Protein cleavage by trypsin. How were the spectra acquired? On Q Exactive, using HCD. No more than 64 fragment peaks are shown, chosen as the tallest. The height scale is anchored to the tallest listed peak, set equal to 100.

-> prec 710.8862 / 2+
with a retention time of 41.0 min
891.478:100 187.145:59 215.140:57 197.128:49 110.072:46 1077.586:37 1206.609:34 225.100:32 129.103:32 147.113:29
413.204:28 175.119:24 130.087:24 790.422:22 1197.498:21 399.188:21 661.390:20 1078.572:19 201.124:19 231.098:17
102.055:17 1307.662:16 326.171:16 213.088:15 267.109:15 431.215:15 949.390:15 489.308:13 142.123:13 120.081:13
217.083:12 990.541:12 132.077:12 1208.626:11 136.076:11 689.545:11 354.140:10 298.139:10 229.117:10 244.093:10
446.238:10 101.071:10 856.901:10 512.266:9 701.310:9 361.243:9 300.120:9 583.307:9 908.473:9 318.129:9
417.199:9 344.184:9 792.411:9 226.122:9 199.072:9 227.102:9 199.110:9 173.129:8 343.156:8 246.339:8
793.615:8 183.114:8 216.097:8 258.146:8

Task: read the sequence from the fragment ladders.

The neutral mass is 1419.758 Da for the 2+ precursor at m/z 710.8862.

y ions read from the C-terminal end; the starting point is water plus a proton (19.018):
y1 147.113: +128.095 = K
y3 361.243: +214.130 = a gap (could be L/I + T, in either order)
y4 489.308: +128.065 = Q
y6 661.390: +172.082 = a gap (could be A + T, in either order)
y7 790.422: +129.032 = E
y8 891.478: +101.056 = T
y9 990.541: +99.063 = V
y10 1077.586: +87.045 = S
y11 1206.609: +129.023 = E
y12 1307.662: +101.053 = T
Remainder from the last y ion to MH+: 113.10 = L/I

b series, read from the N-terminus, starting from a proton (1.007):
b2 215.140: +214.133 = a gap (could be L/I + T, in either order)
b3 344.184: +129.044 = E
b4 431.215: +87.031 = S

The steps fix LTESVTE(172.082 Da)Q(214.130 Da)K, where a mass stands for residues that they leave open. Any L could be I.

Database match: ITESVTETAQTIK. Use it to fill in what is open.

172.082 Da is TA, whose residues add up to 172.085.
214.130 Da is TI, whose residues add up to 214.132.
Whole peptide: calculated 1419.746 Da, measured 1419.758.

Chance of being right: 0.99
Identified fragments:
m/z 101.071: immonium Q
m/z 102.055: immonium E
m/z 129.103: y1-H2O
m/z 130.087: y1-NH3
m/z 147.113: y1
m/z 173.129: int VT-CO
m/z 183.114: int VT-H2O
m/z 187.145: a2
m/z 197.128: b2-H2O
m/z 199.072: int ES-H2O
m/z 201.124: int VT
m/z 213.088: int TE-H2O
m/z 215.140: b2
m/z 217.083: int ES
m/z 231.098: int TE
m/z 300.120: int TES-H2O
m/z 318.129: int TES
m/z 326.171: b3-H2O
m/z 344.184: b3
m/z 361.243: y3
m/z 413.204: b4-H2O
m/z 417.199: int TESV
m/z 431.215: b4
m/z 446.238: y8^2+
m/z 489.308: y4
m/z 512.266: b5-H2O
m/z 661.390: y6
m/z 790.422: y7
m/z 891.478: y8
m/z 990.541: y9
m/z 1077.586: y10
m/z 1206.609: y11
m/z 1307.662: y12